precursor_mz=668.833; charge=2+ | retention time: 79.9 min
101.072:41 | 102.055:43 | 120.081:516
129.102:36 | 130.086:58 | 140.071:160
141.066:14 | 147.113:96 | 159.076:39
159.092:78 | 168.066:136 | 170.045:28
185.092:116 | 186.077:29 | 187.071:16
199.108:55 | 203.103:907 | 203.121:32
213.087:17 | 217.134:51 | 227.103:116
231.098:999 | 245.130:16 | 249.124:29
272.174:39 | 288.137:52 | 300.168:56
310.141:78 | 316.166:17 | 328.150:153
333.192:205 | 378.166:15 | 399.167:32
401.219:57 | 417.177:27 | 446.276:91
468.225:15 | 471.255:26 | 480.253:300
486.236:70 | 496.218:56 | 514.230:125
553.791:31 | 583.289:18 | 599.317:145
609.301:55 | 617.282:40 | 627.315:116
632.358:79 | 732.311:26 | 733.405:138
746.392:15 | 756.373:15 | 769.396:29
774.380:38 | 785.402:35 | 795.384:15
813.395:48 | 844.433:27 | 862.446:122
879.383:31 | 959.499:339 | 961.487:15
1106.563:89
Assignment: TEFPETWLWK (high)
Formula: C66H89N13O17; Share of listed intensity explained: 81%; From protein: Uncharacterized protein (DPMN_108715, A0A9D4K9F4); Organism: Dreissena polymorpha; Precursor neutral mass: 1335.651 Da; Stretches of unproven order: T1-E2
Fragment assignments:
* 102.055 = imm. E
* 120.081 = imm. F
* 129.102 = y1-18
* 130.086 = y1-17
* 147.113 = y1
* 159.092 = imm. W
* 199.108 = PE-28 internal
* 203.103 = a2
* 213.087 = b2-18
* 217.134 = FP-28 internal
* 227.103 = PE internal
* 231.098 = b2
* 245.130 = FP internal
* 272.174 = WL-28 internal
* 288.137 = TW internal
* 300.168 = WL internal
* 310.141 = PET-18 internal
* 316.166 = y2-17
* 328.150 = PET internal
* 333.192 = y2
* 378.166 = b3
* 399.167 = ETW-18 internal
* 401.219 = TWL internal
* 417.177 = ETW internal
* 446.276 = y3
* 480.253 = y7^2
* 514.230 = PETW internal
* 553.791 = y8^2
* 609.301 = y9-18^2
* 627.315 = PETWL internal
* 632.358 = y4
* 733.405 = y5
* 813.395 = PETWLW internal
* 844.433 = y6-18
* 862.446 = y6
* 959.499 = y7
* 1106.563 = y8

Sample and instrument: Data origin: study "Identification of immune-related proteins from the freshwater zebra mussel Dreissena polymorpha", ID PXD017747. The sample comes from Dreissena polymorpha. The peptides come from proteins digested with trypsin. Source instrument: Q Exactive HF.